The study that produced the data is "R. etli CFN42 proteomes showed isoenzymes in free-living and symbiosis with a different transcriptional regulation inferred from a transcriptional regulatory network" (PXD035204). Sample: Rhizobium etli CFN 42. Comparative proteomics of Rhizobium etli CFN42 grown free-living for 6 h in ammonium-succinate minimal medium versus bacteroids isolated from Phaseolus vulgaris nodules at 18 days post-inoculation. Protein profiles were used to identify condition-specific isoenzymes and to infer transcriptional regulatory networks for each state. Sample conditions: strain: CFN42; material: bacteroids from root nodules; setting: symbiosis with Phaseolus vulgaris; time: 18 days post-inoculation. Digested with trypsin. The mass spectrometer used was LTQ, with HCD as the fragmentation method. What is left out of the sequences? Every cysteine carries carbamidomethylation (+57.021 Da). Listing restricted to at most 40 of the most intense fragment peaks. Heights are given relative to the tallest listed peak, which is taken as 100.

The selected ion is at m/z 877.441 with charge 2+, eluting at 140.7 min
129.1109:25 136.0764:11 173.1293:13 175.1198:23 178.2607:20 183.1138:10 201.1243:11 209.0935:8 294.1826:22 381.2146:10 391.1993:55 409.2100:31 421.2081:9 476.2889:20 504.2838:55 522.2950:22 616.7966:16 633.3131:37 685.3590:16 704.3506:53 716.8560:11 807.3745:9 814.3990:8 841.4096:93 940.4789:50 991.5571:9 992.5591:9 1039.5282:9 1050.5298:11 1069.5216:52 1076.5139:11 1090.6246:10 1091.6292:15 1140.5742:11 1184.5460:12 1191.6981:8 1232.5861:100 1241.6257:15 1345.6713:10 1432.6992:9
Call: (-17.03)-QPISIYEVHAGSWQR (confidence 0.99)
Modifications: cyclisation to pyroglutamate on the N-terminus
Monoisotopic mass: 1752.8584 Da
Intensity explained: 80%
From protein: 1,4-alpha-glucan branching enzyme GlgB 1 (glgB1, Q2K487)
Protein positions: 255-269
Organism: Rhizobium etli
Neutral mass: 1752.867 Da
Fragment assignments: imm Y 136.08, IS-CO internal 173.13, y1 175.12, IS-H2O internal 183.11, IS internal 201.12, b2 209.09, a3 294.18, a4 381.21, b4-H2O 391.20, b4 409.21, y7(2+) 421.21, b5-H2O 504.28, b5 522.30, y10(2+) 616.80, y5 633.31, b6 685.36, y6 704.35, y12(2+) 716.86, b7 814.40, y7 841.41, y8 940.48, b9 1050.53, y9 1069.52, y10 1232.59, y11 1345.67, y12 1432.70